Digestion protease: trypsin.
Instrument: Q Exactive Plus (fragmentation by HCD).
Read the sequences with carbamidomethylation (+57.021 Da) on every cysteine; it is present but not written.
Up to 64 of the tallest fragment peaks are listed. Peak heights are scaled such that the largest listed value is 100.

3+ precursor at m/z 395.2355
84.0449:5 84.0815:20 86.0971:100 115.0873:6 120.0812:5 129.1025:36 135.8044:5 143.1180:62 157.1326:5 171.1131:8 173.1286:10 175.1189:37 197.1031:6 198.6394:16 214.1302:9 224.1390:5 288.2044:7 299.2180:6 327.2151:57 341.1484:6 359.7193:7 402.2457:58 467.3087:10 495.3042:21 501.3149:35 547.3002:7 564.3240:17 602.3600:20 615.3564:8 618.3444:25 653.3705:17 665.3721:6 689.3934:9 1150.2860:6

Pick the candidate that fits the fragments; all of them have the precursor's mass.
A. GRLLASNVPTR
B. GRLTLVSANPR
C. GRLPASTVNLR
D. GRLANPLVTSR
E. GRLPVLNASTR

The answer is C.

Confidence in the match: firm
Annotated peaks: imm(L/I) = 86.0971, y1 = 175.1189, b2-17 = 197.1031, b2 = 214.1302, y2 = 288.2044, a3 = 299.2180, b3 = 327.2151, y3 = 402.2457, a5 = 467.3087, b5 = 495.3042, y4 = 501.3149, b6-18 = 564.3240, y5 = 602.3600, b7-18 = 665.3721, y6 = 689.3934